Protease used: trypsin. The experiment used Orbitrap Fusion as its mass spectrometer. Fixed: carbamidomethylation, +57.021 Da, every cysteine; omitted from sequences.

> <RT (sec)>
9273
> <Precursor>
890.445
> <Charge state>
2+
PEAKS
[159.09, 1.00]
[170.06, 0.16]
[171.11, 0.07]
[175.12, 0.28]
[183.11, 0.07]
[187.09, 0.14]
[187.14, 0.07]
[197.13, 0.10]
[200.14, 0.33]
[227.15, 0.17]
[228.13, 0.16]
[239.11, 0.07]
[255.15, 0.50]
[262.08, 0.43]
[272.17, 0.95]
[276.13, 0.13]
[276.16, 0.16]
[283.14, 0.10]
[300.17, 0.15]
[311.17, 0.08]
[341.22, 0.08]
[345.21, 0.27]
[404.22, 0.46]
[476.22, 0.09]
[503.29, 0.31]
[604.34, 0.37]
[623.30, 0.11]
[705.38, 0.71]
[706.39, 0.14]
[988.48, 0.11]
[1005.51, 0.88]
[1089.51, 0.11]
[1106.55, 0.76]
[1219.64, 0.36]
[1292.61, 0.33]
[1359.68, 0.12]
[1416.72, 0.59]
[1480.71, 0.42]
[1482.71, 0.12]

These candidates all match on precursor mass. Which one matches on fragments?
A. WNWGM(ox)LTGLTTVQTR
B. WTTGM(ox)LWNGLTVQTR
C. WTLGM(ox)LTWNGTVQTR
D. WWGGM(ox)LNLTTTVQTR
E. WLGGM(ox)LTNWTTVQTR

Candidate E. Looking at matched b and y ions, we get 6 for A, 5 for B, 6 for C, 6 for D and 11 for E.

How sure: almost certain, 99%
Identified fragments: 175.12 [y1]; 276.16 [y2]; 404.22 [y3]; 503.29 [y4]; 604.34 [y5]; 705.38 [y6]; 1005.51 [y8]; 1106.55 [y9]; 1219.64 [y10]; 1480.71 [y13]; 300.17 [b2]; 988.48 [y8-NH3]; 1089.51 [y9-NH3]; 1416.72 [y13-CH4SO]; 272.17 [a2]; 171.11 [internal-LG]; 228.13 [internal-VQ]; 262.08 [internal-GGM(ox)]; 476.22 [internal-M(ox)LTN]; 159.09 [immonium W]